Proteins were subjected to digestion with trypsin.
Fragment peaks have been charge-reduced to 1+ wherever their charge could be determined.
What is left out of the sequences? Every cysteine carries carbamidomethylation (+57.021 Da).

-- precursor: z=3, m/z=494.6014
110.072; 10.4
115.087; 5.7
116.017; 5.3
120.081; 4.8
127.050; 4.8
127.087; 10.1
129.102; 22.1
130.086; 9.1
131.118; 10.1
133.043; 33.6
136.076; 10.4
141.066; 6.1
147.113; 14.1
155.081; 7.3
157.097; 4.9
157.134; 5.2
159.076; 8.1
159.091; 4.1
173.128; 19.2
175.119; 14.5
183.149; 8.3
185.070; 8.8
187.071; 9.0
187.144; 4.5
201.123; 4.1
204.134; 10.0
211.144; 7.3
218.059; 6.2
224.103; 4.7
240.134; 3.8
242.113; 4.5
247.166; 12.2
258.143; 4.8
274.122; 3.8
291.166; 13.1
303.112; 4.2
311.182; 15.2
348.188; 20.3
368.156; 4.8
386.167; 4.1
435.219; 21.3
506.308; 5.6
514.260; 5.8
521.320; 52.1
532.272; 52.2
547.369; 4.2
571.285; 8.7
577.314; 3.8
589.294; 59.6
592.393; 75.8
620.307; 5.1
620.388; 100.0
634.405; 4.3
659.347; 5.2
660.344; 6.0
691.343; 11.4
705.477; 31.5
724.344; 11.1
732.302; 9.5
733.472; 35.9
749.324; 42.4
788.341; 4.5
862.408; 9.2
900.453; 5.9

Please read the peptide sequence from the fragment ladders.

Neutral precursor mass: 1480.782 Da, from m/z 494.6014 at charge 3+.

y series (read from the C-terminus; start 19.018, water plus a proton):
y1 147.113: +128.095 = K
y2 204.134: +57.021 = G
y3 291.166: +87.032 = S
y4 348.188: +57.022 = G
y5 435.219: +87.031 = S
y6 532.272: +97.053 = P
y7 589.294: +57.022 = G
y8 749.324: +160.030 = C(+57.02)
y9 862.408: +113.084 = L/I
From: last y ion; to: whole peptide (MH+); difference: 619.38 = a stretch of undetermined residues

The b ions, taken from the N-terminus, build up from a proton (1.007):
b2 155.081: +154.074 = maybe G + P; order not shown
b3 311.182: +156.101 = R
b5 521.320: +210.138 = maybe L/I + P; order not shown
b6 620.388: +99.068 = V
b7 733.472: +113.084 = L/I

What the steps support is (154.074 Da)R(210.138 Da)VLCGPSGSGK; they leave the rest open. L stands for leucine or isoleucine, which have the same mass.

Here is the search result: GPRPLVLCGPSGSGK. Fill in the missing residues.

154.074 Da is GP, whose residues add up to 154.074.
210.138 Da is PL, whose residues add up to 210.137.
Its calculated mass is 1480.782 Da, and the precursor gives 1480.782.

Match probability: 99%
Assigned peaks:
* 127.087 = a2
* 129.102 = y1-H2O
* 130.086 = y1-NH3
* 133.043 = imm C(cam)
* 147.113 = y1
* 155.081 = b2
* 183.149 = PL-CO internal
* 204.134 = y2
* 211.144 = PL internal
* 218.059 = CG internal
* 224.103 = GPS-H2O internal
* 242.113 = GPS internal
* 274.122 = LC internal
* 291.166 = y3
* 311.182 = b3
* 348.188 = y4
* 386.167 = PSGSG internal
* 435.219 = y5
* 514.260 = y6-H2O
* 521.320 = b5
* 532.272 = y6
* 571.285 = y7-H2O
* 589.294 = y7
* 592.393 = a6
* 620.388 = b6
* 705.477 = a7
* 732.302 = y8-NH3
* 733.472 = b7
* 749.324 = y8
* 862.408 = y9